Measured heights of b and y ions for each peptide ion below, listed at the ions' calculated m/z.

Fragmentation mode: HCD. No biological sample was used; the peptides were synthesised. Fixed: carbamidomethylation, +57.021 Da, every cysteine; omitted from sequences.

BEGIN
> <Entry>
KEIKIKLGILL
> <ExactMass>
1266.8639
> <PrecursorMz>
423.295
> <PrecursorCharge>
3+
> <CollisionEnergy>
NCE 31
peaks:
- 132.102;999 y1
- 245.186;230 y2
- 258.145;90 b2
- 370.755;40 b6^2
- 371.229;180 b3
- 427.297;70 b7^2
- 455.808;120 b8^2
- 499.324;90 b4
- 512.350;609 b9^2
- 568.892;120 b10^2
- 612.408;170 b5
- 656.471;30 y6
- 740.503;90 b6
- 853.587;90 b7
- 910.608;110 b8
- 1023.693;90 b9
END

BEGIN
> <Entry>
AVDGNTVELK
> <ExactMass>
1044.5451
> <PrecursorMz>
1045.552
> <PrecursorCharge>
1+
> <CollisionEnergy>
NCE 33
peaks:
- 147.113;250 y1
- 171.113;170 b2
- 260.197;519 y2
- 286.140;140 b3
- 389.239;639 y3
- 457.204;370 b5
- 488.308;689 y4
- 558.252;999 b6
- 589.356;629 y5
- 657.320;190 b7
- 760.420;889 y7
- 786.363;390 b8
- 875.447;440 y8
- 899.447;160 b9
END

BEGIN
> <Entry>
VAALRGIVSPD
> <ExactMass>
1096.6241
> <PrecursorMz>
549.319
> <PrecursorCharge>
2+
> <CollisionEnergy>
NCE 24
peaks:
- 171.113;60 b2
- 231.098;999 y2
- 242.150;20 b3
- 318.130;400 y3
- 417.198;20 y4
- 434.274;20 b9^2
- 482.801;20 b10^2
- 511.335;20 b5
- 681.441;50 b7
- 743.405;10 y7
- 780.509;220 b8
- 856.489;10 y8
- 867.541;370 b9
- 927.526;50 y9
- 998.563;10 y10
END

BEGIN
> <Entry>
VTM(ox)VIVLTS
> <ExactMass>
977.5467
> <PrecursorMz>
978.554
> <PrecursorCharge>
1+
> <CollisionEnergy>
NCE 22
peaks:
- 348.159;90 b3
- 447.227;260 b4
- 560.311;729 b5
- 659.380;999 b6
- 772.464;739 b7
- 873.511;450 b8
END